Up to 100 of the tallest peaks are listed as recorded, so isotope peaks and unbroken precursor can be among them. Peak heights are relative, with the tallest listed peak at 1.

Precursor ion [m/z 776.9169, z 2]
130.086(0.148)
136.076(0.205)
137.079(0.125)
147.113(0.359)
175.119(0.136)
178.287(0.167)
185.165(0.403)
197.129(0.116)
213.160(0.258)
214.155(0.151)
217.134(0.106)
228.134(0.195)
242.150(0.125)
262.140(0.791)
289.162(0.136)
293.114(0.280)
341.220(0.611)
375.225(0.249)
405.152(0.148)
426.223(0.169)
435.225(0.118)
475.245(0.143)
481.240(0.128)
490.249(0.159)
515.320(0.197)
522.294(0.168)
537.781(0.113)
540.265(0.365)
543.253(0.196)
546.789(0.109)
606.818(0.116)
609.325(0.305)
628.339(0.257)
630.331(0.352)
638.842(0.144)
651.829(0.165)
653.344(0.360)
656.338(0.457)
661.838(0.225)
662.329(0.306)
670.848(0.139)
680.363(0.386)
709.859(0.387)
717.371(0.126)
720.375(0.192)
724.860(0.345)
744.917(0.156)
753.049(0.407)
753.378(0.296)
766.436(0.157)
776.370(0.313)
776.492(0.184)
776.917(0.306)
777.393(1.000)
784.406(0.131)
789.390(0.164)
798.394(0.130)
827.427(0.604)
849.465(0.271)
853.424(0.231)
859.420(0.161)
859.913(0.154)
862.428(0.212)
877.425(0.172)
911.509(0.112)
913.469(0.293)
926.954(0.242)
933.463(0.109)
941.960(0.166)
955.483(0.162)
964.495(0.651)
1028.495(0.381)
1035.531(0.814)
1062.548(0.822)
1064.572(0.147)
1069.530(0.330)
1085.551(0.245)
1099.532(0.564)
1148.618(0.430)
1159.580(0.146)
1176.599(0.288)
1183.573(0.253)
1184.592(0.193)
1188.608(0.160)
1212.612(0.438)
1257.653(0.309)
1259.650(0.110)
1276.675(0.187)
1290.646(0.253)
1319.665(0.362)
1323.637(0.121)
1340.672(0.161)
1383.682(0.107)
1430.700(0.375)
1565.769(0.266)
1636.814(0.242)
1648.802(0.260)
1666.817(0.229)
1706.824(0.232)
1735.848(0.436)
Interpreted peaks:
y1	175.119
a2	185.165
b2	213.160
y2	289.162
b3	341.220
y3	426.223
y4	540.265
y10^2+	606.818
y11-CH4SO^2+	638.842
y5	653.344
y11-H2O^2+	661.838
y11-NH3^2+	662.329
y11^2+	670.848
y12^2+	720.375
precursor-CH4SO^2+	744.917
y6	766.436
precursor^2+	776.917
y7-CH4SO	849.465
y7	913.469
y8-CH4SO	964.495
y8	1028.495
y9-CH4SO	1035.531
y9	1099.532
y10-CH4SO	1148.618
y10	1212.612
y11-CH4SO	1276.675
y11-NH3	1323.637
y11	1340.672
Possible sequences:
1. LVQLADM[Oxidation]LLNHNR, 99%
PTMs: oxidation on M7; Molecular formula: C66H113N21O20S; Monoisotopic mass: 1551.8191 Da; Error: +0.1 ppm; Explained intensity: 32%; Protein: Myb-binding protein 1A (Mybbp1a, Q7TPV4); Residues: 543-555; Residues the ladder does not order: none

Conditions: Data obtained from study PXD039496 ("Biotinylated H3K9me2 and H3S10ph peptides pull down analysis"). The sample derives from Mus musculus. Experimental condition: strain: EGFP-SSC cell line; material: spermatogonial stem cell lysate; treatment: H3K9me2 peptide bait; time: 48 h differentiation co-culture; extract: biotin-streptavidin peptide pull-down, on-bead digest. For digestion, trypsin was used. What were the spectra measured on? Orbitrap Fusion Lumos. Fragment m/z values are singly charged equivalents where a charge could be assigned, and as recorded otherwise.